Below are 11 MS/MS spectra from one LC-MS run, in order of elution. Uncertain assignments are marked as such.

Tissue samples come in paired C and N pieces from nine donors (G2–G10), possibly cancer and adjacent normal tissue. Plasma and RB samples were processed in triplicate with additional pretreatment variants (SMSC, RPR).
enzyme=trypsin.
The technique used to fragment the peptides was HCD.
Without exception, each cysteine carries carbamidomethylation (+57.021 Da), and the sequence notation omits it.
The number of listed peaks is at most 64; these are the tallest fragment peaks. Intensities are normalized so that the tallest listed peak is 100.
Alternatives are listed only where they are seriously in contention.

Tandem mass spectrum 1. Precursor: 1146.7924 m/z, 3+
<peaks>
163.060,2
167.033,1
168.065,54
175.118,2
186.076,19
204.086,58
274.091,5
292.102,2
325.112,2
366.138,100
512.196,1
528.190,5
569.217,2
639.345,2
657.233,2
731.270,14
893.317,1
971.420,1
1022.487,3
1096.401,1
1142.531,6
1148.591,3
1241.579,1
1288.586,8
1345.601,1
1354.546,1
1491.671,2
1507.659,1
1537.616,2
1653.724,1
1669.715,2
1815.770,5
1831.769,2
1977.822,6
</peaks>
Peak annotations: y1 175.118, y5 639.345, HexNAc-2H2O 168.065, HexNAc-H2O 186.076, HexNAc 204.086, HexHexNAc 366.138, HexHexNAcFuc 512.196, Hex2HexNAc 528.190, Y1 1142.531, Y1+Fuc 1288.586, Y2 1345.601, Y2+Fuc 1491.671, Y3 1507.659, Y4 1669.715, Y5 1831.769
Putative peptide: ANDTSYIR with an N-glycan of about 2499 Da, composition not settled, fairly confident

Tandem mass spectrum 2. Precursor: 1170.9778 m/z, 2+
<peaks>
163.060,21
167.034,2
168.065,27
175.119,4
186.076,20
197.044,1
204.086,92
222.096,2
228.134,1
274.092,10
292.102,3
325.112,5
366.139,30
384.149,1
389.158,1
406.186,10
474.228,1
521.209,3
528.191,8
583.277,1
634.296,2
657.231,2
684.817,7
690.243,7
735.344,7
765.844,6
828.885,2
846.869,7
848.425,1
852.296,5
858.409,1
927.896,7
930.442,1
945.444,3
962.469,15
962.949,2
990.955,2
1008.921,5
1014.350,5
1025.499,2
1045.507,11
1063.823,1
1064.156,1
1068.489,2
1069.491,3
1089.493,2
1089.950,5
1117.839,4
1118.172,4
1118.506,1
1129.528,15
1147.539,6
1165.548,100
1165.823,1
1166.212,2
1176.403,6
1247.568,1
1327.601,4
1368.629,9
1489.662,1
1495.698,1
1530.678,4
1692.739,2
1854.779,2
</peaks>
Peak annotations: y1 175.119, y3 406.186, y4 521.209, y5 634.296, y6 735.344, y7 848.425, b2 228.134, y3-NH3 389.158, HexNAc-2H2O 168.065, HexNAc-H2O 186.076, HexNAc 204.086, HexHexNAc 366.139, Hex2HexNAc 528.191, Y1^2+ 583.277, Y2^2+ 684.817, Y3^2+ 765.844, Y4^2+ 846.869, Y5^2+ 927.896, Y0 962.469, Y1 1165.548, Y2 1368.629, Y3 1530.678, Y4 1692.739, Y5 1854.779
Putative peptide: NITLDCAR plus an N-glycan near 1378 Da; its composition is open, fairly confident

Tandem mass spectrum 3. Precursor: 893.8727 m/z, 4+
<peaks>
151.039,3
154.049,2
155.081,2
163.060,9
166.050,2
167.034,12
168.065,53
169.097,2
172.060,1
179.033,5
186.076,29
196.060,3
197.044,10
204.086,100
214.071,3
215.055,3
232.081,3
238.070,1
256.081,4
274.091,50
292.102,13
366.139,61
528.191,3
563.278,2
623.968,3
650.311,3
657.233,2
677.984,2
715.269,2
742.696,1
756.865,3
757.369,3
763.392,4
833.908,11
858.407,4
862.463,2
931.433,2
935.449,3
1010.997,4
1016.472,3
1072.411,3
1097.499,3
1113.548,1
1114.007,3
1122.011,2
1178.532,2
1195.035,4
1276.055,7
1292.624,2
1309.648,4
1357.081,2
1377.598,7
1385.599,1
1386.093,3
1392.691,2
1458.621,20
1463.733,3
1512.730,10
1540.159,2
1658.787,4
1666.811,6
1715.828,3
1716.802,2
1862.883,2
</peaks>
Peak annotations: none made
Putative peptide: not identified

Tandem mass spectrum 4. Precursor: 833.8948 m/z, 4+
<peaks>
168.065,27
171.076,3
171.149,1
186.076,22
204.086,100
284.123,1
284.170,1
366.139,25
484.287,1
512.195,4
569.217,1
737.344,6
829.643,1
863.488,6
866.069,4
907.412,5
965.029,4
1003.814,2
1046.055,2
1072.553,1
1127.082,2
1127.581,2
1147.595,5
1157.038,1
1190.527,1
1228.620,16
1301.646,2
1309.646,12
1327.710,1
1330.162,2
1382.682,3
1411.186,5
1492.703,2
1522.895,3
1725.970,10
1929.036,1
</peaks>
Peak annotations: none made
Putative peptide: unknown

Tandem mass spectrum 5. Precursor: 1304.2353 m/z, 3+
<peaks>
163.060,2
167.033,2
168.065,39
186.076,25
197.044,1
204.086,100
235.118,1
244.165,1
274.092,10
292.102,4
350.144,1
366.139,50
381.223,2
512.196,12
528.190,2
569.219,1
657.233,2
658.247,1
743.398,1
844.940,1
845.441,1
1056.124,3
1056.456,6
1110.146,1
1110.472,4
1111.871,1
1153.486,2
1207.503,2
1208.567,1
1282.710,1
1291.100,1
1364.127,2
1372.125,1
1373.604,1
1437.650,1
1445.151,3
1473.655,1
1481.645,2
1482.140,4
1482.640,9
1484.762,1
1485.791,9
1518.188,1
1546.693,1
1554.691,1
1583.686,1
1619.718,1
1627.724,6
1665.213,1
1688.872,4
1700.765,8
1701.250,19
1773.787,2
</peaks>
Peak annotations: y2 244.165, y3 381.223, HexNAc-2H2O 168.065, HexNAc-H2O 186.076, HexNAc 204.086, NeuAc-H2O 274.092, NeuAc 292.102, HexHexNAc 366.139, HexHexNAcFuc 512.196, Hex2HexNAc 528.190, HexHexNAcNeuAc 657.233, Y1^2+ 743.398, Y2^2+ 844.940, Y0 1282.710, Y1 1485.791, Y2 1688.872, int HP 235.118, Y2^2+ isotope 845.441
Putative peptide: AEFNITLIHPK, glycosylated (about 2628 Da of glycan, composition uncertain), fairly confident

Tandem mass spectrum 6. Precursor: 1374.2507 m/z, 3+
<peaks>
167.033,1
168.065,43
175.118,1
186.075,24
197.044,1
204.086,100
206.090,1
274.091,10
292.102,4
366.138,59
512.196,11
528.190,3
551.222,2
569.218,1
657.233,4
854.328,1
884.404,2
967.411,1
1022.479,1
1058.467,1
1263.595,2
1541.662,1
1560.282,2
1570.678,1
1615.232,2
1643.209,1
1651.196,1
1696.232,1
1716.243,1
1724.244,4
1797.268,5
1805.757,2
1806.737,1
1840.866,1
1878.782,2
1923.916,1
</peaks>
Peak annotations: y1 175.118, y4 551.222, y7 854.328, y8 967.411, HexNAc-2H2O 168.065, HexNAc-H2O 186.075, HexNAc 204.086, HexHexNAc 366.138, HexHexNAcFuc 512.196, Hex2HexNAc 528.190, Y1^2+ 1022.479, Y0 1840.866
Putative peptide: YLPVNSSLLTSDCSER carrying about 2280 Da of N-glycan of unsettled composition, fairly confident

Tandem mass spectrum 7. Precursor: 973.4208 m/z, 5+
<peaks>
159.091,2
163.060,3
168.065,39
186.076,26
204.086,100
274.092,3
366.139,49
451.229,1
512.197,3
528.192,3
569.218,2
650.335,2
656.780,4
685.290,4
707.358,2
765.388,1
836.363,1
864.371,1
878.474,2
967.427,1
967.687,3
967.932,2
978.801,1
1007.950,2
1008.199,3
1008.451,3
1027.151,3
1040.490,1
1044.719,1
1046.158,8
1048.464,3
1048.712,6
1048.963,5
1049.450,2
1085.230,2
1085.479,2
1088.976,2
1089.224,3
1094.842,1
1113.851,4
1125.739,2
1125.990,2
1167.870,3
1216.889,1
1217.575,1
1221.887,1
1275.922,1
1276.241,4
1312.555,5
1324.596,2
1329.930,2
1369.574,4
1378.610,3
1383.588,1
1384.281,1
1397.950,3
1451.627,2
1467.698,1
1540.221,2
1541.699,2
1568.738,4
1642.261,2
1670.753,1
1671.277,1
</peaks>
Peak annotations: y6 650.335, y12 1312.555, y12^2+ 656.780, y13 1383.588, b4 451.229, b8 765.388, b9 878.474, HexNAc-2H2O 168.065, HexNAc-H2O 186.076, HexNAc 204.086, NeuAc-H2O 274.092, HexHexNAc 366.139, HexHexNAcFuc 512.197, Hex2HexNAc 528.192, Y1^3+ 1027.151, Y2^3+ 1094.842, Y1^2+ 1540.221, W immonium 159.091
Putative peptide: AEIHGGSLINLTWTAPGDDYDHGTAHK, glycosylated (about 1986 Da of glycan, composition uncertain), taking the precursor as the M+1 isotope peak, fairly confident

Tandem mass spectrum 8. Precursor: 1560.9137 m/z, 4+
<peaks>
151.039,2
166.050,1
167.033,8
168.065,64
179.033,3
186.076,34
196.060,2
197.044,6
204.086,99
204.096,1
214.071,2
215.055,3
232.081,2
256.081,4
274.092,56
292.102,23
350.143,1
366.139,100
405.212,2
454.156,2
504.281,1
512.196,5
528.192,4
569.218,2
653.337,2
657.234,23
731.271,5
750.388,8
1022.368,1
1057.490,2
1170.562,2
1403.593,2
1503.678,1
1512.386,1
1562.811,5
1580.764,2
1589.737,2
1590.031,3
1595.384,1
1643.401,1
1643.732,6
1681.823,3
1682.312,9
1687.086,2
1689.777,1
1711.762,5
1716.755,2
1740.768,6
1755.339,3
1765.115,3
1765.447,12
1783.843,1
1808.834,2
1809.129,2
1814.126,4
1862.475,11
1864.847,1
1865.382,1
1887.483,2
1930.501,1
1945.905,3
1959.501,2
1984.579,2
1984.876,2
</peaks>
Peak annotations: none made
Putative peptide: unknown

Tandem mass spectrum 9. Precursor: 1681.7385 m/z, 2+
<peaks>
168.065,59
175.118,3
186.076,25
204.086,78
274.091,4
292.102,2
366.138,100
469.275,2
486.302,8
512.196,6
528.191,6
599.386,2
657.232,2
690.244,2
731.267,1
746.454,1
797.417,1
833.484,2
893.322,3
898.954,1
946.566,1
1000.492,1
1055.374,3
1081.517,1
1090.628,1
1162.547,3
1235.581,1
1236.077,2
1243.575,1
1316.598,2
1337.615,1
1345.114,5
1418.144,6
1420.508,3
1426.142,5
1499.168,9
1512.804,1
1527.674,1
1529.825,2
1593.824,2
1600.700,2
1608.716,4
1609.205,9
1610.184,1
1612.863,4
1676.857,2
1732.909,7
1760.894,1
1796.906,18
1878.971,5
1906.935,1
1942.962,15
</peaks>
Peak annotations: y1 175.118, y4 486.302, y5 599.386, y6 746.454, y7 833.484, y8 946.566, y10 1090.628, y4-NH3 469.275, HexNAc-2H2O 168.065, HexNAc-H2O 186.076, HexNAc 204.086, HexHexNAc 366.138, HexHexNAcFuc 512.196, Hex2HexNAc 528.191, Y0^2+ 797.417, Y1^2+ 898.954, Y2^2+ 1000.492, Y3^2+ 1081.517, Y4^2+ 1162.547, Y5^2+ 1243.575, Y0 1593.824, Y1 1796.906, Y1+Fuc 1942.962
Putative peptide: M[+15.9949]IENGSLSFLPTLR with an N-glycan of about 1769 Da, composition not settled, fairly confident

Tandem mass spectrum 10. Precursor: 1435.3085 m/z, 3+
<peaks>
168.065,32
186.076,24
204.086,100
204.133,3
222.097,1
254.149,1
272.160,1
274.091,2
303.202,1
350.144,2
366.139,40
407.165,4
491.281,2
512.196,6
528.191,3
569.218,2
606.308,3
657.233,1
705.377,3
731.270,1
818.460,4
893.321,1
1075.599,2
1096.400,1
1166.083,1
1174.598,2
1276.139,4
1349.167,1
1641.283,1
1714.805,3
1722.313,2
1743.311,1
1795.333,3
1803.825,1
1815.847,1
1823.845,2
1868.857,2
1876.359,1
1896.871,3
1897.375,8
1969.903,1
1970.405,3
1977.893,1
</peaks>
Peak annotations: y2 204.133, y3 303.202, y5 491.281, y6 606.308, y7 705.377, y8 818.460, y11 1075.599, b3 272.160, b3-H2O 254.149, HexNAc-2H2O 168.065, HexNAc-H2O 186.076, HexNAc 204.086, HexHexNAc 366.139, HexHexNAcFuc 512.196, Hex2HexNAc 528.191, Y0^2+ 1174.598, Y1^2+ 1276.139, Y1+Fuc^2+ 1349.167
Putative peptide: GLTLQNSQWMNGTVIVDSTVGK with an N-glycan of about 1956 Da, composition not settled, fairly confident

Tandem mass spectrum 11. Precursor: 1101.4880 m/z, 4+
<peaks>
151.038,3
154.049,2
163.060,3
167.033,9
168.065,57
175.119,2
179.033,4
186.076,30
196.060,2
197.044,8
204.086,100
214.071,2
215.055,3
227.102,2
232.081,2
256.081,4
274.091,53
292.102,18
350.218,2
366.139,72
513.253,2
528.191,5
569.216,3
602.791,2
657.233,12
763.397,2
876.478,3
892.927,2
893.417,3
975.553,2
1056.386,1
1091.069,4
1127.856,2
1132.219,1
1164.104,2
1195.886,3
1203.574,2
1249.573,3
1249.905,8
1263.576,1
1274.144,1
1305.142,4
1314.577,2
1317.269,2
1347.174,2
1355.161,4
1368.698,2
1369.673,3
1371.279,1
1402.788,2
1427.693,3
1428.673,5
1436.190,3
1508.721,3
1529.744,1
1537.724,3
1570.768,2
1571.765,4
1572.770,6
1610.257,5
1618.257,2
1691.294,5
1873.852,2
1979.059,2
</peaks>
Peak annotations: y1 175.119, y4 513.253, y6 763.397, y7 876.478, y8 975.553, y12 1402.788, HexNAc-2H2O 168.065, HexNAc-H2O 186.076, HexNAc 204.086, NeuAc-H2O 274.091, NeuAc 292.102, HexHexNAc 366.139, Hex2HexNAc 528.191, HexHexNAcNeuAc 657.233, Y1^2+ 1091.069, Y1+Fuc^2+ 1164.104, int VLH 350.218
Putative peptide: NSFN[+2424.8671]ISNLLVLHLSHNR, fairly confident
Modified residues: an N-glycan of composition HexNAc5Hex6Fuc1NeuAc1 on N4
Share of listed intensity explained: 72%
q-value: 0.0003